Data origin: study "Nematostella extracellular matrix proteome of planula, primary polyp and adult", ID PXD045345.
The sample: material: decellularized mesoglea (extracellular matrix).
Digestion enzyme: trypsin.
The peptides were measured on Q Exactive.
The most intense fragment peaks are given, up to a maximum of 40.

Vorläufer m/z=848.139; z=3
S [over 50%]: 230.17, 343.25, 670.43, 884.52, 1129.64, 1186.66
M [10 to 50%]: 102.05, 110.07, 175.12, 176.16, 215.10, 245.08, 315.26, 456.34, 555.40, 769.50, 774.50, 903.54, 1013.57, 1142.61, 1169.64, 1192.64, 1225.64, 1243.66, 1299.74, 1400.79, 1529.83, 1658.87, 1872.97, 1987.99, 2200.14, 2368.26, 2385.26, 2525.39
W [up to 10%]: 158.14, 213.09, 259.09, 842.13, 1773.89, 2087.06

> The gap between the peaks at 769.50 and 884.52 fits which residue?
A gap of 115.02 fits aspartate (D), residue mass 115.03.

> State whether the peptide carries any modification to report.
Yes, as follows: a TMT 6/10/11-plex tag on the N-terminus and a TMT 6/10/11-plex tag on K16.

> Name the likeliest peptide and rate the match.
[+229.1629]-LLVDVDEETLGPEELK[+229.1629]ER [near certain, 99%]

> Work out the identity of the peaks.
175.12 → y1
774.50 → y4
903.54 → y5
1129.64 → y7
1186.66 → y8
1299.74 → y9
1400.79 → y10
1529.83 → y11
1658.87 → y12
1773.89 → y13
1872.97 → y14
1987.99 → y15
2087.06 → y16
2200.14 → y17
343.25 → b1
456.34 → b2
555.40 → b3
670.43 → b4
769.50 → b5
884.52 → b6
1013.57 → b7
1142.61 → b8
1243.66 → b9
1169.64 → y8-NH3
1225.64 → b9-H2O
315.26 → a1
842.13 → precursor-H2O³⁺
215.10 → int VD
245.08 → int DE
259.09 → int EE
102.05 → imm(E)
230.17 → cleaved tag

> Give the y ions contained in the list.
y1, y4, y5, y7, y8, y9, y10, y11, y12, y13, y14, y15, y16 and y17.

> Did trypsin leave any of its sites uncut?
The enzyme failed to cut after K16, giving a count of 1.

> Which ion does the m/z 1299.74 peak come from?
The peak at m/z 1299.74 belongs to y9, i.e. the last 9 residues (LGPEELKER), charge 1+.